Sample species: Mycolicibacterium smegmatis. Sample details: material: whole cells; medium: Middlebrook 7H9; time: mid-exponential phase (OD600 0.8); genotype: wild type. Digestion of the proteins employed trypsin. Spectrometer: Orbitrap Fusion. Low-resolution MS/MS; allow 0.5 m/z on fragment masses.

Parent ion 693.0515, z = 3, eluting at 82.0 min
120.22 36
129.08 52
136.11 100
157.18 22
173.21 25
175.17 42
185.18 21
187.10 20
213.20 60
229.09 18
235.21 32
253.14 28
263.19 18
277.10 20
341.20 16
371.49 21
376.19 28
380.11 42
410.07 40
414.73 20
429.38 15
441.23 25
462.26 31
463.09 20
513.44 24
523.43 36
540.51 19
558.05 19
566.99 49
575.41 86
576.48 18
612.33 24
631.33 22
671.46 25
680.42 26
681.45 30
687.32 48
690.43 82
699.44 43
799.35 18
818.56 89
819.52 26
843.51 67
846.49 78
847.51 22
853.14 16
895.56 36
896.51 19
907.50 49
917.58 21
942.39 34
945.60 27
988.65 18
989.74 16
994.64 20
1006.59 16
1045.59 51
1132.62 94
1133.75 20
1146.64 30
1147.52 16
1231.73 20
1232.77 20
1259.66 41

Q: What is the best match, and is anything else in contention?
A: RNEIVSFVSGGLKDLSISR
Posterior probability: 99%

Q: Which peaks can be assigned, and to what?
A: 120.22 is F immonium, 129.08 is a1, 136.11 is b2²⁺, 157.18 is y1-H2O, 175.17 is y1, 253.14 is b2-H2O, 410.07 is y7²⁺, 462.26 is y4, 513.44 is b4, 523.43 is y10²⁺, 558.05 is y11-H2O²⁺, 566.99 is y11²⁺, 575.41 is y5, 576.48 is y5 iso1, 612.33 is b5, 671.46 is a6, 687.32 is precursor-H2O³⁺, 690.43 is y6, 699.44 is b6, 818.56 is y7, 819.52 is y7 iso1, 846.49 is b7, 847.51 is b7 iso1, 917.58 is a8, 945.60 is b8, 988.65 is y9, 1045.59 is y10, 1132.62 is y11, 1133.75 is y11 iso1, 1146.64 is b11, 1147.52 is b11 iso1, 1231.73 is y12, 1232.77 is y12 iso1, 1259.66 is b12

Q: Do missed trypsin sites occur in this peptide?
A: It contains 2, located after R1 and K13.

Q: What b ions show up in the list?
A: b2, b4, b5, b6, b7, b8, b11 and b12.

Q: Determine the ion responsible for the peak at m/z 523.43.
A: Assignment for m/z 523.43: y10²⁺, i.e. the last 10 residues (GGLKDLSISR), charge 2+.